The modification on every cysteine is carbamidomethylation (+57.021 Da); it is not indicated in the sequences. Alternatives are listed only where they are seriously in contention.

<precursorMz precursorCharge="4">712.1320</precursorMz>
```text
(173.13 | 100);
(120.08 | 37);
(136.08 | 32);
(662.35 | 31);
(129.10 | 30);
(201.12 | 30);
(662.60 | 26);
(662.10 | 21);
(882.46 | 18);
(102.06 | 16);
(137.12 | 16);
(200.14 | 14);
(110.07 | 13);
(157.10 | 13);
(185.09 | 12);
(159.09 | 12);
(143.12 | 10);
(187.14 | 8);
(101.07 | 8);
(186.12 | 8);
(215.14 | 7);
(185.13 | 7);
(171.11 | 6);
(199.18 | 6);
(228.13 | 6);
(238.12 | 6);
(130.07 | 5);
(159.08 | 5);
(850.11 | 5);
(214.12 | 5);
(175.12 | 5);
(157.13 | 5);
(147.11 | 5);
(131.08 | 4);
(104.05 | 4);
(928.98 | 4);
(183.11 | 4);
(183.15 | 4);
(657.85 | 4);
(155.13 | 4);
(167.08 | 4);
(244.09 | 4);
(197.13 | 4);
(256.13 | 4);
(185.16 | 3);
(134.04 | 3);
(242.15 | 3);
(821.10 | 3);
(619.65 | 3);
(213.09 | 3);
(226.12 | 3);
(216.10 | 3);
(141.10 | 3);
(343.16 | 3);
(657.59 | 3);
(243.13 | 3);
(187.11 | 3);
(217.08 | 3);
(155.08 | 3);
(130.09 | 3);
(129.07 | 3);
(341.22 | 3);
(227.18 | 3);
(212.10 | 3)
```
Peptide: SLPSASTSKATISDEEIERQLKALGVD [0.60]
Labelled peaks: 134.04 = y1; 821.10 = y23+++; 850.11 = y24+++; 882.46 = y25+++; 662.10 = y25++++; 201.12 = b2; 183.11 = b2-H2O; 173.13 = a2; 238.12 = PSA-H2O internal; 242.15 = ALG internal; 256.13 = PSA internal; 341.22 = ALGV internal; 343.16 = PSAS internal; 101.07 = Q immonium; 102.06 = E immonium; 662.35 = y25++++ iso1; 662.60 = y25++++ iso2

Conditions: organism=Homo sapiens. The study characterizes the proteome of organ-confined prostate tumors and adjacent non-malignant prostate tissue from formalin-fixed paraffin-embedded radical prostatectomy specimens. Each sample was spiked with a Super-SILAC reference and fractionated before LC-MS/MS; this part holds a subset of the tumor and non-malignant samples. Experimental condition: material: prostate tissue (FFPE radical prostatectomy); extract: whole cell protein extract, SAX fractionated; method: Super-SILAC spike-in reference, Q Exactive. The data were collected using HCD fragmentation.